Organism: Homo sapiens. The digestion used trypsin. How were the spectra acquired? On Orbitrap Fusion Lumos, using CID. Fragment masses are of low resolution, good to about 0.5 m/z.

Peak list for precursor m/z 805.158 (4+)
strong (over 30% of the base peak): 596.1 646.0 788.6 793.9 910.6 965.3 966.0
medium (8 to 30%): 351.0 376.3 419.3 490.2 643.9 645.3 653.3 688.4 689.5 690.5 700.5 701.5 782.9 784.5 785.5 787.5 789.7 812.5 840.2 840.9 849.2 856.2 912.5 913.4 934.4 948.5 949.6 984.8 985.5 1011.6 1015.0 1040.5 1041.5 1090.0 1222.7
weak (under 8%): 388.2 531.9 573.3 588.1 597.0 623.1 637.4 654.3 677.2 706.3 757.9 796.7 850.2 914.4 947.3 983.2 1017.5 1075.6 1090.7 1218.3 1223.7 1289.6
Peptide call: [TMT6plex]-LTEDLFNQVPGIHC[Carbamidomethyl]NPLQGAMYAFPR
Assignment confidence: probable, 90%
Alternative assignments: -
Mods: a TMT 6/10/11-plex tag on the N-terminus and carbamidomethylation on C14
Elemental formula: C142[13C]4H222N37[15N]O40S2
Theoretical neutral mass: 3216.6052 Da
Intensity explained: 34%
Backbone bonds with an ion: 12 of 25
From protein: Alanine aminotransferase 2 (GPT2, Q8TD30)
Protein positions: 419-444
Neutral mass: 3216.603 Da
Order not shown by the fragments: L1-E3, L5-F6, N7-Q8, P10-N15, P16-L17, G19-A20, F24-R26
Peak annotations: y3 419.3 | y4 490.2 | y5 653.3 | y6 784.5 | y8 912.5 | y9 1040.5 | y17 2+ 965.3 | y17 3+ 643.9 | b3 573.3 | b4 688.4 | b6 948.5 | b8 2+ 596.1 | b9 1289.6 | b15 2+ 984.8 | b17 2+ 1090.0 | y5 13C 654.3 | y6 13C 785.5